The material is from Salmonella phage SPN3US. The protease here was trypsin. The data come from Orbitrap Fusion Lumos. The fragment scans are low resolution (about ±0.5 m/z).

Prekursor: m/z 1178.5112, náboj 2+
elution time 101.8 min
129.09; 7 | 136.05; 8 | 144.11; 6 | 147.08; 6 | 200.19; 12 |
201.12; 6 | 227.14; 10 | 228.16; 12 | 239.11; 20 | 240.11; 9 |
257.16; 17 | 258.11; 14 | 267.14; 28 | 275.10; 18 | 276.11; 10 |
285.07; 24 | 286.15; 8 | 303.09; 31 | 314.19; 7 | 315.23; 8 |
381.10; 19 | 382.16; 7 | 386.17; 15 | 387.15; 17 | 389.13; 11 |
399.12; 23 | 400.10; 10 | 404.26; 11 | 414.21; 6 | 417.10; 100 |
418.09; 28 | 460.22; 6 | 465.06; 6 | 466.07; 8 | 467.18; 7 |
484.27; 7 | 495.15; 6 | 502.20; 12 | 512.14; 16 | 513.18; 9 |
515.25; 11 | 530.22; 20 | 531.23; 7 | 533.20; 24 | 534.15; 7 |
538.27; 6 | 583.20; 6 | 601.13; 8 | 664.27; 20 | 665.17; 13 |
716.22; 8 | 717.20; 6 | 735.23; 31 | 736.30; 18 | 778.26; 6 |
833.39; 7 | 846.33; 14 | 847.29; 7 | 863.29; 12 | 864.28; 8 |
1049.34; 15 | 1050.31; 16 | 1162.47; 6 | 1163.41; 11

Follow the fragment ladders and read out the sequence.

The 2+ precursor at m/z 1178.5112 corresponds to a neutral mass of 2355.008 Da.

y series, C-terminal end first, starting from the mass of water plus a proton (19.018):
y1 147.08: +128.06 = K/Q
y2 276.11: +129.03 = E
y3 404.26: +128.15 = K/Q
y4 533.20: +128.94 = E
y5 664.27: +131.07 = M
y6 735.23: +70.96 = A
y7 863.29: +128.06 = K/Q
y8 1049.34: +186.05 = W
y9 1162.47: +113.13 = L/I
Mass difference, last y ion to MH+: 1193.55 = a stretch that the mass alone does not identify

b series | from N-terminus | start H+ (1.007):
b ion 303.09: +302.08 = a stretch that the mass alone does not identify
b ion 417.10: +114.01 = N
b ion 530.22: +113.12 = L/I
b ion 601.13: +70.91 = A
b ion 716.22: +115.09 = D

Across the two ladders, b 716.22 to the complement of y 1162.47: 478.33 = a stretch that the mass alone does not identify

Partial sequence: [gap 302.08]NLAD[gap 478.33]LW(K/Q)AME(K/Q)E(K/Q). L = Leu or Ile.

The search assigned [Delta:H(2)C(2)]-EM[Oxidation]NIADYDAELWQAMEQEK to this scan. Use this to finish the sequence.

302.08 = [Delta:H(2)C(2)]-EM[Oxidation] (calculated 302.094)
478.33 = YDAE (calculated 478.170)
Whole peptide: calculated 2355.004 Da, measured 2355.008.

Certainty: high, 85%
Peaks accounted for: 129.09 = y1-H2O, 136.05 = imm. Y, 147.08 = y1, 275.10 = a2, 276.11 = y2, 285.07 = b2-H2O, 303.09 = b2, 386.17 = y3-H2O, 387.15 = y3-NH3, 389.13 = a3, 399.12 = b3-H2O, 404.26 = y3, 417.10 = b3, 418.09 = b3 iso1, 502.20 = a4, 512.14 = b4-H2O, 515.25 = y4-H2O, 530.22 = b4, 531.23 = b4 iso1, 533.20 = y4, 534.15 = y4 iso1, 583.20 = b5-H2O, 601.13 = b5, 664.27 = y5, 716.22 = b6, 735.23 = y6, 736.30 = y6 iso1, 846.33 = y7-NH3, 847.29 = y7-NH3 iso1, 863.29 = y7, 864.28 = y7 iso1, 1049.34 = y8, 1162.47 = y9